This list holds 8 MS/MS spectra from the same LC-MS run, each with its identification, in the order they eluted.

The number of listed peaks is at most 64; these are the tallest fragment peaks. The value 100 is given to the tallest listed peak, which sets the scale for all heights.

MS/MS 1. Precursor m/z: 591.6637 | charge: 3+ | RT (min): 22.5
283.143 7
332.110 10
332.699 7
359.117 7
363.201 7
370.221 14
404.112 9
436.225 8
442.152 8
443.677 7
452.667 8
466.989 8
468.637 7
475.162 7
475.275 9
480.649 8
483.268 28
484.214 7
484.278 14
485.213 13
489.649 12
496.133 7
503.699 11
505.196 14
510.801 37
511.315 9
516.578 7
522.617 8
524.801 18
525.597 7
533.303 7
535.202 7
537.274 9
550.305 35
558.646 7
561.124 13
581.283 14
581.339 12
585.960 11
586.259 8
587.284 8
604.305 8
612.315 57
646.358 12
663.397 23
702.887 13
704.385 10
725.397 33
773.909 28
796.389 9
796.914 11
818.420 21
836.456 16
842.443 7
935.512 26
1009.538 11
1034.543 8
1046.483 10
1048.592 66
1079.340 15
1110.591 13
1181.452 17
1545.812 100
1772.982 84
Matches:
1. VKGGAHITGGGLIENPPR - 99%
Chemical formula: C77H129N25O23; Bonds covered: 10 of 17; Stretches of unproven order: G3-H6, P16-R18
Fragment matches: y4+ (483.268), y5+ (612.315), y6+ (725.397), y6++ (363.201), y10+ (1009.538), y11+ (1110.591), y16+ (1545.812), y17+++ (558.646), b6+ (550.305), b7+ (663.397), b11+ (935.512), b12+ (1048.592), b12++ (524.801), b13++ (581.339), b15++ (702.887), b7-NH3+ (646.358), precursor+ (1772.982)

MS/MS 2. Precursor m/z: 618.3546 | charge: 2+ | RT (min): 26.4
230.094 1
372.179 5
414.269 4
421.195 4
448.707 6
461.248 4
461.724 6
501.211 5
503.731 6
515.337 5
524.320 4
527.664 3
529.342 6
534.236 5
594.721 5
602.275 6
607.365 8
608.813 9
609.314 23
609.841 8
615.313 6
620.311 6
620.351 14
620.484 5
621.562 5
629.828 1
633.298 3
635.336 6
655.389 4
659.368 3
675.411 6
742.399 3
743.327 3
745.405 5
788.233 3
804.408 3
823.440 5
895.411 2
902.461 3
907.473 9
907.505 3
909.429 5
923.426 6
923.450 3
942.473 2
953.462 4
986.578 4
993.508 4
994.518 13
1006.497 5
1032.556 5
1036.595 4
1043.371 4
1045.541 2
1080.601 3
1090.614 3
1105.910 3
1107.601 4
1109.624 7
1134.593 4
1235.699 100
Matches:
1. KLSFTGSTPIGK - 90%
Chemical formula: C56H94N14O17; Bonds covered: 6 of 11; Stretches of unproven order: F4-T5, G6-T8, P9-I10, G11-K12
Fragment matches: y4+ (414.269), y7+ (659.368), y9+ (907.473), y10+ (994.518), y11+ (1107.601), b10+ (1032.556), y8-H2O+ (742.399), b8-H2O+ (804.408), b9-NH3+ (902.461), precursor-NH3++ (609.841), precursor+ (1235.699)

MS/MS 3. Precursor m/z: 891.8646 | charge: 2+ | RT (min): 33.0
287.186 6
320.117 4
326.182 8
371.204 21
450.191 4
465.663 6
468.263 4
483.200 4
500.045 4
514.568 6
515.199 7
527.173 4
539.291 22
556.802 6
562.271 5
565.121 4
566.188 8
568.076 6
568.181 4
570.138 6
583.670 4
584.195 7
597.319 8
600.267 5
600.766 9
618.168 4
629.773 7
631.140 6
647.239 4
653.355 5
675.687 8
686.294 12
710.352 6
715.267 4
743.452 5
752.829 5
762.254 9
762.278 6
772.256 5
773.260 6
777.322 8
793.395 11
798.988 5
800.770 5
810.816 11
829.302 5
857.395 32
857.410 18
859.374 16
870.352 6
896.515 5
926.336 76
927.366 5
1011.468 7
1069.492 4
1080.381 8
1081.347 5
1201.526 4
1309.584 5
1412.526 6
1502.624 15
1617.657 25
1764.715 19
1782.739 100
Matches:
1. KGGGAPAGGGM[Oxidation]PGGMGDMDF - 99%
Chemical formula: C72H111N21O26S3; Bonds covered: 12 of 19; Stretches of unproven order: K1-A5, G14-M15
Fragment matches: y4+ (527.173), y5+ (584.195), y7+ (772.256), y8+ (829.302), y9+ (926.336), y15+ (1412.526), b5+ (371.204), b6+ (468.263), b7+ (539.291), b10+ (710.352), b11+ (857.395), b13+ (1011.468), b15++ (600.267), b17++ (686.294), b18+ (1502.624), b19+ (1617.657), y5-H2O+ (566.188), b11-CH4SO+ (793.395)

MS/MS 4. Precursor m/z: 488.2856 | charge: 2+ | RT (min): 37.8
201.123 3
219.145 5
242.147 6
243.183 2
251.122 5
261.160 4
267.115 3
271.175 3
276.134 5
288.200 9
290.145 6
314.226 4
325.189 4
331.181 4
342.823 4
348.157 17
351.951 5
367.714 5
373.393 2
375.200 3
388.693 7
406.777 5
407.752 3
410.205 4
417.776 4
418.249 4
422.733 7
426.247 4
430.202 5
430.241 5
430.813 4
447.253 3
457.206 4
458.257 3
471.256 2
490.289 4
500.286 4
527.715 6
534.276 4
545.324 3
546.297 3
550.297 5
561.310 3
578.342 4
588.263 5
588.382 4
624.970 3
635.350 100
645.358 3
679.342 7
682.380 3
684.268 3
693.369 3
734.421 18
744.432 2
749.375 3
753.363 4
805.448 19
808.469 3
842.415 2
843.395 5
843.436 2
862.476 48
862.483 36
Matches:
1. IGAVFAELR - 99%
Chemical formula: C45H74N12O12; Bonds covered: 5 of 8; Stretches of unproven order: F5-E7, L8-R9
Fragment matches: y2+ (288.200), y5+ (635.350), y6+ (734.421), y6++ (367.714), y7+ (805.448), y8+ (862.476), b3+ (242.147), y2-NH3+ (271.175), y4-NH3+ (471.256), y8-H2O++ (422.733), internal FAE (348.157), internal GAVF (375.200)

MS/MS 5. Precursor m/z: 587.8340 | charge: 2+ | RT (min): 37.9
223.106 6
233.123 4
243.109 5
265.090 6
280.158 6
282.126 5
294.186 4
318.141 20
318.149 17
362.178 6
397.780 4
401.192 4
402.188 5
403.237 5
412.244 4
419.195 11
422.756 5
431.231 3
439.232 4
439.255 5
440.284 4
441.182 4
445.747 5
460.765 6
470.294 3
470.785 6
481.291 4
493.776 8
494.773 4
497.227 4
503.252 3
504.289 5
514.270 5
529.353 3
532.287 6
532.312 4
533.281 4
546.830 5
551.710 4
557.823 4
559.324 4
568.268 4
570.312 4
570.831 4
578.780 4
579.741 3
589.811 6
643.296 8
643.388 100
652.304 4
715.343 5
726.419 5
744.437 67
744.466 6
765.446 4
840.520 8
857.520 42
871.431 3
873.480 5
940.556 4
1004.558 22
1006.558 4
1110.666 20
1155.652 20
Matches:
1. GIM[Oxidation]LTGGGALLR - 99%
Chemical formula: C50H91N15O15S; Bonds covered: 5 of 11; Stretches of unproven order: G6-R12
Fragment matches: y7+ (643.388), y8+ (744.437), y9+ (857.520), y10+ (1004.558), y11++ (559.324), b3+ (318.149), b4+ (431.231), b5+ (532.287), y8-H2O+ (726.419), y10-CH4SO+ (940.556), y10-H2O++ (493.776), b5-H2O+ (514.270), a4+ (403.237), internal GGGA (243.109), internal M[Oxidation]LTG (419.195)

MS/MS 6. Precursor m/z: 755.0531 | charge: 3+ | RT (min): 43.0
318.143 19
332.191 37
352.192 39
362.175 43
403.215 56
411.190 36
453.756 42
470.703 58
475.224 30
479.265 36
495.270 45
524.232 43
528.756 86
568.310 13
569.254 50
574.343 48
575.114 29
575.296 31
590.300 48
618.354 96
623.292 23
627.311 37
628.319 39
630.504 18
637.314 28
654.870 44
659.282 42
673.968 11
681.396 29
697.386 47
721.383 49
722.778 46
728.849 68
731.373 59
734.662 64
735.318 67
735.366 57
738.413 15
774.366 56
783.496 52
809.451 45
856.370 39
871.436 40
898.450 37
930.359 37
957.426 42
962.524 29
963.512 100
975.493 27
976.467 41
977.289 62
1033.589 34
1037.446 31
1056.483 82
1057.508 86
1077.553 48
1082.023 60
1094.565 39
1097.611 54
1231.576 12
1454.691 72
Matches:
1. APNTIALQPGMIVSNEPGYYK - 90%
Chemical formula: C102H159N25O31S; Bonds covered: 9 of 20; Stretches of unproven order: P2-A6, P9-G10, S14-E16, P17-K21
Fragment matches: y5+ (627.311), y8+ (957.426), y9+ (1056.483), y9++ (528.756), y13+ (1454.691), y20+++ (731.373), b6+ (568.310), b7+ (681.396), b8+ (809.451), b10+ (963.512), b11+ (1094.565), y8-NH3++ (470.703), b5-H2O+ (479.265), b11-NH3+ (1077.553), internal PGY (318.143)

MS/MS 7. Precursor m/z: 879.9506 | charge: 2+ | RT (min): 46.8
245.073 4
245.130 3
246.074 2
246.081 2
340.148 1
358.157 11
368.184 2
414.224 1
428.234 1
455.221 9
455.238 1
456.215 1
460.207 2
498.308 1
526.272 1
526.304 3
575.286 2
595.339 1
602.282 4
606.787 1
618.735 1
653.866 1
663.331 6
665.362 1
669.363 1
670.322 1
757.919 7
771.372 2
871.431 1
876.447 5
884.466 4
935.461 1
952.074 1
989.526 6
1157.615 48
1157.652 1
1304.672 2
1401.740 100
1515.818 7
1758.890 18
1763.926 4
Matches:
1. DELPFPAINVNDSVTK - 90%
Chemical formula: C78H123N19O27; Bonds covered: 7 of 15; Stretches of unproven order: D1-E2, P6-A7, N9-V10, N11-K16
Fragment matches: y6+ (663.331), y8+ (876.447), y9+ (989.526), y11+ (1157.615), y12+ (1304.672), y13+ (1401.740), y14++ (757.919), b2+ (245.073), b3+ (358.157), b4+ (455.221), b5+ (602.282), b3-H2O+ (340.148), precursor-NH3++ (871.431), precursor+ (1758.890), internal PF (245.130), internal PFPAI (526.304)

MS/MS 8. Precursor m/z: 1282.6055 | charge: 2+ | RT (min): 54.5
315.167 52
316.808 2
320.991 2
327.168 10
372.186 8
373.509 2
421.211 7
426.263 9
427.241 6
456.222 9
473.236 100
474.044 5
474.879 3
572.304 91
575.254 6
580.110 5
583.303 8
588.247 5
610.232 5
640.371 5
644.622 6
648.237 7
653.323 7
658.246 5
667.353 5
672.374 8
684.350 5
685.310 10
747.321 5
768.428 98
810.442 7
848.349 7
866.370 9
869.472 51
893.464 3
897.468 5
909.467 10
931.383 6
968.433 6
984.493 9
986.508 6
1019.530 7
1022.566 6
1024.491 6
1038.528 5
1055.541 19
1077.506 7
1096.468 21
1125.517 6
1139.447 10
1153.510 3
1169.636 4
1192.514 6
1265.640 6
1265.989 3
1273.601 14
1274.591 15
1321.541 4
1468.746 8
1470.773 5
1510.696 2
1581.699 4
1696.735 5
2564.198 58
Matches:
1. SAVYDGSWTEWGGLADTPVVTGPAQ - 90%
Chemical formula: C115H166N28O39; Bonds covered: 11 of 24; Stretches of unproven order: S1-Y4, D5-W8, T9-E10, W11-L14, P18-V19, P23-Q25
Fragment matches: y3+ (315.167), y4+ (372.186), y5+ (473.236), y6+ (572.304), y8+ (768.428), y9+ (869.472), y10+ (984.493), y11+ (1055.541), y15+ (1468.746), b4+ (421.211), b8+ (866.370), b10+ (1096.468), y14-NH3+ (1265.640), b6-H2O+ (575.254), b8-H2O+ (848.349), b12-H2O+ (1321.541), precursor-H2O++ (1273.601), precursor+ (2564.198), internal TGPA (327.168)

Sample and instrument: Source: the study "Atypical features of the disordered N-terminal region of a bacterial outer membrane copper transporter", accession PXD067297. Sample: Caulobacter vibrioides NA1000. Sample conditions: strain: NA1000; medium: PYE. Enzyme used for proteolysis: trypsin. Data were collected on timsTOF Pro.